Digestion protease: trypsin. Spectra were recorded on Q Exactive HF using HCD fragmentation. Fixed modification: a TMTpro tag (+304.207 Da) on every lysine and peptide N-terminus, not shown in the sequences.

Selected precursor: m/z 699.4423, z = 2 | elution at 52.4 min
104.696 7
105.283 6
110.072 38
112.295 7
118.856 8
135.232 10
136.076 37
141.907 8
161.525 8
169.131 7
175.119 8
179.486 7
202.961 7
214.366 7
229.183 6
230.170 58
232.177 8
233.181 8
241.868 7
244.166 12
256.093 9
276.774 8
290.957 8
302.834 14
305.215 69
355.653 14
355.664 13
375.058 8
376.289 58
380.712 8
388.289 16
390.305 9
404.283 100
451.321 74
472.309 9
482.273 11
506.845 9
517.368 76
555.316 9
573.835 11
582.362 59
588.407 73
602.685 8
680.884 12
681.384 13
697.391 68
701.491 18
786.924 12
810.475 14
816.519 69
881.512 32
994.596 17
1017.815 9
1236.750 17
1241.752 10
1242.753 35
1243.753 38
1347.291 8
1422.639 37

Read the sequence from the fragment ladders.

The precursor is at m/z 699.4423, its charge is 2+, and its neutral mass is 1396.870 Da.

Reading the y ions from the C-terminus, with water plus a proton (19.018) as the start:
y1 451.321: +432.303 = K(+304.21)
y2 582.362: +131.041 = M
y3 697.391: +115.029 = D
y4 810.475: +113.084 = L/I
y5 881.512: +71.037 = A
y6 994.596: +113.084 = L/I
Delta (MH+ - last y): 403.28 = V with the terminal +304.21

b fragments, read from the N-terminus, starting with one proton (1.007):
b1 404.283: +403.276 = V with the terminal +304.21
b2 517.368: +113.085 = L/I
b3 588.407: +71.039 = A
b4 701.491: +113.084 = L/I
b5 816.519: +115.028 = D
From the final b ion to the whole peptide (MH+ minus water): 563.35 = tentatively K(+304.21) + M, order unknown

The match is VLAIDMK (calculated mass 1396.861 Da). Caveat: nothing in these steps tells L from I.

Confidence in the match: firm
Fragment matches: 305.215 -> whole tag; 376.289 -> a1; 404.283 -> b1; 451.321 -> y1; 517.368 -> b2; 582.362 -> y2; 588.407 -> b3; 697.391 -> y3; 701.491 -> b4; 810.475 -> y4; 816.519 -> b5; 881.512 -> y5; 994.596 -> y6